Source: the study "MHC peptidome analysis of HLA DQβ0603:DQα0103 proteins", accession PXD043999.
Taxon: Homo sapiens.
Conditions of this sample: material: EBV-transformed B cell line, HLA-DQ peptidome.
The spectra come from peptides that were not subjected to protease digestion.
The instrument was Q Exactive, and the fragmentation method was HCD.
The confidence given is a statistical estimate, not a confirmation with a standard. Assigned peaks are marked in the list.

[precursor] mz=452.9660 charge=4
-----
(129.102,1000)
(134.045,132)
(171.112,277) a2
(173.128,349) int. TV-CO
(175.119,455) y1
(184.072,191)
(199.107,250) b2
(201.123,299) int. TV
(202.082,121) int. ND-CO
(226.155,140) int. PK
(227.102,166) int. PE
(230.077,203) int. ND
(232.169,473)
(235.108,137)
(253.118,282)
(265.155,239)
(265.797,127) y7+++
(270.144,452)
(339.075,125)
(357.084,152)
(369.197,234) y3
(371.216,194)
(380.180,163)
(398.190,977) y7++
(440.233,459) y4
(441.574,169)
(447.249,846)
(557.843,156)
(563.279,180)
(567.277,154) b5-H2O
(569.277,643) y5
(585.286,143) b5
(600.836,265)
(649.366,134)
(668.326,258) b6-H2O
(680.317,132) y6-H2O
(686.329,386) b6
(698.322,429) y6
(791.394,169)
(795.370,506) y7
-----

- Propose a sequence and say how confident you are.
  1. TPKEETVNDPEEAGHR	99%

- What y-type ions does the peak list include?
  y1, y3, y4, y5, y6 and y7.

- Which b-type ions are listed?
  b2, b5 and b6.

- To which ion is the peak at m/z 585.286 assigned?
  The peak at m/z 585.286 is assigned to b5, which represents the first 5 residues (TPKEE), charge 1+.